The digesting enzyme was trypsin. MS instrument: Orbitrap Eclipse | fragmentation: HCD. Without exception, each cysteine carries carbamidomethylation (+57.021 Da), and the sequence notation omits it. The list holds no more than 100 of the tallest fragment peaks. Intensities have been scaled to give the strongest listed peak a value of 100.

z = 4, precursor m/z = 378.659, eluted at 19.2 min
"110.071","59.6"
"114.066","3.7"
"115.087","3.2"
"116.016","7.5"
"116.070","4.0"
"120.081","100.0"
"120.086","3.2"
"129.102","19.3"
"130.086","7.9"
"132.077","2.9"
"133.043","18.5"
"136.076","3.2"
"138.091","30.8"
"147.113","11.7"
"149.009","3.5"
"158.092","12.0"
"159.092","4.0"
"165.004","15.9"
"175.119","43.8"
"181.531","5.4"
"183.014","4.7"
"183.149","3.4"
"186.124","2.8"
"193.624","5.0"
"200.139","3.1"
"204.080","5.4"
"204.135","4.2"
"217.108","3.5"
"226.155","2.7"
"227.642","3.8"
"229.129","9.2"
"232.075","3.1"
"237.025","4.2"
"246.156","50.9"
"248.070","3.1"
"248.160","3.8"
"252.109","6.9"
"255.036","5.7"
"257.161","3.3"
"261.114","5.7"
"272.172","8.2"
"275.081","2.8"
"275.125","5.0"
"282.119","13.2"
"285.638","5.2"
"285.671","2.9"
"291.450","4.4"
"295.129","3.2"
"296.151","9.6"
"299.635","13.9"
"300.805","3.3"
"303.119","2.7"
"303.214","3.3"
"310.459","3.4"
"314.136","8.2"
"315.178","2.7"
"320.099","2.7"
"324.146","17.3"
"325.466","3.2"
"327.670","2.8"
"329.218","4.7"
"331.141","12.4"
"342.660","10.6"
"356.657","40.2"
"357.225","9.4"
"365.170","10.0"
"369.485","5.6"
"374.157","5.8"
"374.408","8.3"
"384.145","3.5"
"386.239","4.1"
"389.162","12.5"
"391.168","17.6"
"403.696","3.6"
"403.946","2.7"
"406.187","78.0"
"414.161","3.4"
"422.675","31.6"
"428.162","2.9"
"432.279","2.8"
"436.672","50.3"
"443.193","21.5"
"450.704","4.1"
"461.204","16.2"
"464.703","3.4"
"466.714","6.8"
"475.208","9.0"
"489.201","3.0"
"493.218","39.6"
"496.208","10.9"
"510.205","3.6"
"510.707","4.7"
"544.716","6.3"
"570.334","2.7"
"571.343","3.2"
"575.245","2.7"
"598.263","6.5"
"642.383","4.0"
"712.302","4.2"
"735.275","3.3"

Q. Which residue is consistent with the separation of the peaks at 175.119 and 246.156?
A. That is a gap of 71.037, so it matches alanine (A) (residue mass 71.037).

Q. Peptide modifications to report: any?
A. No modification to report.

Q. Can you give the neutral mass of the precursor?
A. Taking the proton mass 1.00728 off the m/z and then multiplying by 4 gives 1510.607 Da.

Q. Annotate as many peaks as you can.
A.
y1: 175.119
y2: 246.156
y3: 406.187
y4: 493.218
b2: 324.146
b3: 461.204
b4: 598.263
b4++: 299.635
b5: 712.302
b5++: 356.657
b6++: 436.672
b6+++: 291.450
b7++: 510.205
b8+++: 369.485
y1-NH3: 158.092
y2-NH3: 229.129
y3-NH3: 389.162
y4-H2O: 475.208
b3-H2O: 443.193
b6-NH3++: 428.162
b8-H2O++: 544.716
a2: 296.151
precursor-H2O++++: 374.157
int(CA-CO): 204.080
int(CA): 232.075
int(SC): 248.070
int(HN): 252.109
int(NC): 275.081
int(HH): 275.125
int(WHHN): 575.245
immonium H: 110.071
immonium F: 120.081
immonium C(cam): 133.043
immonium W: 159.092
precursor-H2O++++ M+1: 374.408

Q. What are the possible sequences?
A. {"HWHHNCFSCAR": 0.99}

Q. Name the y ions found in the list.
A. y1, y2, y3 and y4.

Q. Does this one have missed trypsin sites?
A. None present.